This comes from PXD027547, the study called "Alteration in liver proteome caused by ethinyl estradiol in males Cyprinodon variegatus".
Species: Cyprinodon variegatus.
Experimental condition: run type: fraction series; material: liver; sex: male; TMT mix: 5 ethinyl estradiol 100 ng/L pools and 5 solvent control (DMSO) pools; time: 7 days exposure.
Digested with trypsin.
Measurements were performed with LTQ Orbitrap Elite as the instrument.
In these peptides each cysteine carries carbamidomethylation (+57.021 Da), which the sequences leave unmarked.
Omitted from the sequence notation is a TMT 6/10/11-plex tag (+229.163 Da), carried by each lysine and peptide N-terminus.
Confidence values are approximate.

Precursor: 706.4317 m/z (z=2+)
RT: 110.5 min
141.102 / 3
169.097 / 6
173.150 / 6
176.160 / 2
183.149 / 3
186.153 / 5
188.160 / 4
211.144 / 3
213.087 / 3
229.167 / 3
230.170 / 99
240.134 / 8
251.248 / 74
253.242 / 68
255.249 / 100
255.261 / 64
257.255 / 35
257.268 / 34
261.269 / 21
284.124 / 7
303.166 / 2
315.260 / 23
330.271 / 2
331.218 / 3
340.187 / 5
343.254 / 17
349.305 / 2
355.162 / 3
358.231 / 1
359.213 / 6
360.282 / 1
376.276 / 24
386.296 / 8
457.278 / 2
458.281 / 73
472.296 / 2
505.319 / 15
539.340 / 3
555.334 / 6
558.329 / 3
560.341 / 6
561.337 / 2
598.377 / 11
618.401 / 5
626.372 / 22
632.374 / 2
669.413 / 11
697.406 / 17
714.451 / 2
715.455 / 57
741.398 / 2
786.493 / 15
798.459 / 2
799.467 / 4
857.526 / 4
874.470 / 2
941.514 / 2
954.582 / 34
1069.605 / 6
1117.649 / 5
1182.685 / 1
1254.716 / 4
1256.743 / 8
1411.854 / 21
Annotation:
y1 +K 376.28
y2 +E 505.32
y3 +L 618.40
y4 +P 715.46
y4 2+ 358.23
y5 +A 786.49
y6 +A 857.53
y7 +P 954.58
y8 +D 1069.61
b1 +I 343.25
b2 +D 458.28
b3 +P 555.33
b4 +A 626.37
b5 +A 697.41
a1 315.26
a4 598.38
a5 669.41
precursor 1411.85
internal PAA 240.13
internal DPA 284.12
internal PLE 340.19
internal DPAA 355.16
cleaved tag 230.17
Assignment: IDPAAPLEK
Probability: 99%
Modifications: only the fixed ones
Calculated mass: 1410.8488 Da
Precursor error: +0.0 ppm
Explained intensity: 49%
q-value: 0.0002
Neutral mass: 1410.849 Da